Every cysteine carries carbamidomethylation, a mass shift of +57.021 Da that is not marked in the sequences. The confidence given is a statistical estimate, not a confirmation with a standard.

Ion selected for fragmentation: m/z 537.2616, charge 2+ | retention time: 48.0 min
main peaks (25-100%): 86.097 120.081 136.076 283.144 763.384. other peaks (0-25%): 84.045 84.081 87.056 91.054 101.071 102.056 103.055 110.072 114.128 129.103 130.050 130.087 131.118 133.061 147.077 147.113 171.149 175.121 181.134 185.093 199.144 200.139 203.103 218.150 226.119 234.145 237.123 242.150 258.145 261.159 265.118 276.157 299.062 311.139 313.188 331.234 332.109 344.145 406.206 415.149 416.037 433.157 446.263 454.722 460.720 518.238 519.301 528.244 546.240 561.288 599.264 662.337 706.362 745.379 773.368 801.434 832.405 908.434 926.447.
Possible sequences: {"FYTTDDLAK": "99%"}
Modified residues: none | Chemical formula: C49H72N10O17 | Bond coverage: 8 of 8 | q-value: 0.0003 | Source protein: Aspartate--tRNA ligase (aspS, D8DYU1) | Protein positions: 366-374 | Organism: Segatella baroniae | Neutral mass: 1072.509 Da | Order not shown by the fragments: none
Fragment matches:
- 147.113: y1
- 218.150: y2
- 331.234: y3
- 446.263: y4
- 561.288: y5
- 662.337: y6
- 763.384: y7
- 926.447: y8
- 311.139: b2
- 129.103: y1-H2O
- 130.087: y1-NH3
- 200.139: y2-H2O
- 745.379: y7-H2O
- 908.434: y8-H2O
- 454.722: y8-H2O++
- 283.144: a2
- 185.093: internal-TT-H2O
- 203.103: internal-TT
- 237.123: internal-YT-CO
- 265.118: internal-YT
- 332.109: internal-TDD
- 344.145: internal-DDL
- 433.157: internal-TTDD
- 84.081: imm. K-NH3
- 86.097: imm. L/I
- 120.081: imm. F
- 136.076: imm. Y

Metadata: The sample under study is from Segatella baroniae B14. Prevotella bryantii B14 was grown anaerobically with or without monensin (ethanol vehicle control) and sampled over 72 h for label-free proteomics. The design compares monensin-treated and control cultures across time points, with triplicate cultures. The sample: strain: B14; material: cells; medium: M2-B. The digest was prepared with trypsin. Acquired on Q Exactive HF with HCD.